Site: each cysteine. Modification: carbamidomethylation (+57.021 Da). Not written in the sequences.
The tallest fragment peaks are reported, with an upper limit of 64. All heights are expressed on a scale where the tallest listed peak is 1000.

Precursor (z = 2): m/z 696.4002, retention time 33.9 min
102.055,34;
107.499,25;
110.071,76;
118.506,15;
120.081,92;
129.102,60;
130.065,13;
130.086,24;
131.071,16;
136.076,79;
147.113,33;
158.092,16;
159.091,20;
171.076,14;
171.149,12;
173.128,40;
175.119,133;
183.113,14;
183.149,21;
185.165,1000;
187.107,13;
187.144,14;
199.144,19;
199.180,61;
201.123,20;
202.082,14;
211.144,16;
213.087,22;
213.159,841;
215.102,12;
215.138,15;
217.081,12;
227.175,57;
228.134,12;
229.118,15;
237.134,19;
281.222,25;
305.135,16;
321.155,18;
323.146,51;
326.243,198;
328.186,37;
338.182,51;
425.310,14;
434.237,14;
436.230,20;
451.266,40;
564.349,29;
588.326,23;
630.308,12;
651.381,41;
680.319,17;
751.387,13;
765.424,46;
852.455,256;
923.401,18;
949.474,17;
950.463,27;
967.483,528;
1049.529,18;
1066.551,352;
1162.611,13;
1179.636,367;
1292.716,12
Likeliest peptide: VILVDSNSLLYR [99%]
Elemental formula: C63H106N16O19; Mass error: +2.8 ppm; Bond coverage: 11 of 11; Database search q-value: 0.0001; Taxon: Coprothermobacter proteolyticus; Observed mass: 1390.786 Da
Fragment ions:
136.076 Y immonium
158.092 y1-NH3+
173.128 internal-SL-CO
175.119 y1+
183.113 internal-SL-H2O
185.165 a2+
187.107 internal-VD-CO
199.180 internal-IL-CO
201.123 internal-SL
202.082 internal-SN
213.159 b2+
215.102 internal-VD
227.175 internal-IL
321.155 y2-NH3+
326.243 b3+
328.186 internal-LVD
338.182 y2+
425.310 b4+
434.237 y3-NH3+
451.266 y3+
564.349 y4+
651.381 y5+
765.424 y6+
852.455 y7+
949.474 y8-H2O+
950.463 y8-NH3+
967.483 y8+
1049.529 y9-NH3+
1066.551 y9+
1162.611 y10-NH3+
1179.636 y10+
1292.716 y11+

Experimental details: Recorded for this sample: organism: SEM1b microbial consortium (Ruminiclostridium thermocellum, Coprothermobacter proteolyticus, Methanothermobacter thermautotrophicus and others); material: cells from culture; medium: spruce cellulose medium; time: 13 h. Peptides were generated by digestion with trypsin. Acquired on Q Exactive with HCD.